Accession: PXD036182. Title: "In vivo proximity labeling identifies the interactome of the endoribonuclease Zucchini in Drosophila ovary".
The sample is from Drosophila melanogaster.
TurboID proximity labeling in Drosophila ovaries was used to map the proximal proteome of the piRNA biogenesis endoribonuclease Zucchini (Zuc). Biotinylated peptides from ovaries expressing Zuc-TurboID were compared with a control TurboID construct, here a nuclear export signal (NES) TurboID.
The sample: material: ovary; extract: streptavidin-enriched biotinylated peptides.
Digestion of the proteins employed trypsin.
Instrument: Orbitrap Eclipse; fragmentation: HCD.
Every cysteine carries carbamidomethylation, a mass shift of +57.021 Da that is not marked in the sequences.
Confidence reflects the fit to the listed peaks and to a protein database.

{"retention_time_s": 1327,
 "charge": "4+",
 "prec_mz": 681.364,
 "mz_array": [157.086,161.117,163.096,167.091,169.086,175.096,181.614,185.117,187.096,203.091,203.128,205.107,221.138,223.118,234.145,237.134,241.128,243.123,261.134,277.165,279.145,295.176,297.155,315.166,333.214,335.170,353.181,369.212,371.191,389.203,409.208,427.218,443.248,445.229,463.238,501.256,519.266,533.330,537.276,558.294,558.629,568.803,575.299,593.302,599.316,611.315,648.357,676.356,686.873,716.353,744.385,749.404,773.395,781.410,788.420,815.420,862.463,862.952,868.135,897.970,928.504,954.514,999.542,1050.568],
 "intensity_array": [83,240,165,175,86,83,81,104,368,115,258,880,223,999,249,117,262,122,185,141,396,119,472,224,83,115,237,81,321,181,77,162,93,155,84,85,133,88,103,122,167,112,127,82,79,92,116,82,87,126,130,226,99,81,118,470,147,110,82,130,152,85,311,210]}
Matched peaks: y2 = 234.145; y3 = 333.214; y5 = 533.330; y6 = 648.357; y7 = 749.404; y10 = 1050.568; y13 2+ = 686.873; y16 3+ = 575.299; y17 2+ = 897.970; y18 2+ = 954.514; b5 2+ = 315.166; b6 = 716.353; b7 = 815.420; b8 = 928.504; b9 = 999.542; b10 2+ = 568.803; b13 2+ = 744.385; b15 3+ = 558.294; b4-NH3 2+ = 241.128; b15 3+ M+1 = 558.629
Possible identities:
1. NIRNMSVIAHVDHGKSTLTDSLVSK (almost certain)
Formula: C115H196N36O38S
Calculated monoisotopic mass: 2721.4232 Da
Intensity explained: 30%
Cleavages seen: 14 of 24
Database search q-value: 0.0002
Organism: Drosophila melanogaster
Measured neutral mass: 2721.427 Da
Residues the ladder does not order: N1-M5, V11-D12, G14-K15, S16-L18, S21-L22, S24-K25